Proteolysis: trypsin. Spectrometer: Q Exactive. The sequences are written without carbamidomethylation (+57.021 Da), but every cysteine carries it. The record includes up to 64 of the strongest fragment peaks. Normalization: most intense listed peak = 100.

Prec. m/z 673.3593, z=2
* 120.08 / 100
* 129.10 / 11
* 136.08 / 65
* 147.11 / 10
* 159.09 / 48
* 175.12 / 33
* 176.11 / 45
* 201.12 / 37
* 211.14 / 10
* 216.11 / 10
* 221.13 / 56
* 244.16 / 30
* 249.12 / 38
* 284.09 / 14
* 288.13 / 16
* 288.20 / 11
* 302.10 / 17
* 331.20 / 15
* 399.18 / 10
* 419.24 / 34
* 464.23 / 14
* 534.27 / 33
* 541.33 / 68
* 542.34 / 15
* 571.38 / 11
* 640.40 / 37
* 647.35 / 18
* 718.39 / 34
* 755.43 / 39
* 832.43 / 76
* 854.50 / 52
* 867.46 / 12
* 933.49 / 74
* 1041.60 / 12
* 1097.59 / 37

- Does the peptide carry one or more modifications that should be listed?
  None to report.

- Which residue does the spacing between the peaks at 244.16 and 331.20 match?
  A difference of 87.04 is observed; it matches serine (S), residue mass 87.03.

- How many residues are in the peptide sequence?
  Residue count: 12.

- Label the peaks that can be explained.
  y1 (147.11), y2 (244.16), y3 (331.20), y5 (541.33), y6 (640.40), y7 (755.43), y8 (854.50), y10 (1097.59), b2 (249.12), y1-H2O (129.10), y8-NH3++ (419.24), b3-H2O (288.13), a2 (221.13), internal LS (201.12), internal PL (211.14), F immonium (120.08), W immonium (159.09)

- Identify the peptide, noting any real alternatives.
  FTGWVDVPLSPK (confident, 99%)
Looks chimeric with: EGDLTNALDMIR (2+), giving y1 (175.12), y2 (288.20), b3 (302.10), y4 (534.27), y5 (647.35), y6 (718.39), y7 (832.43), y8 (933.49)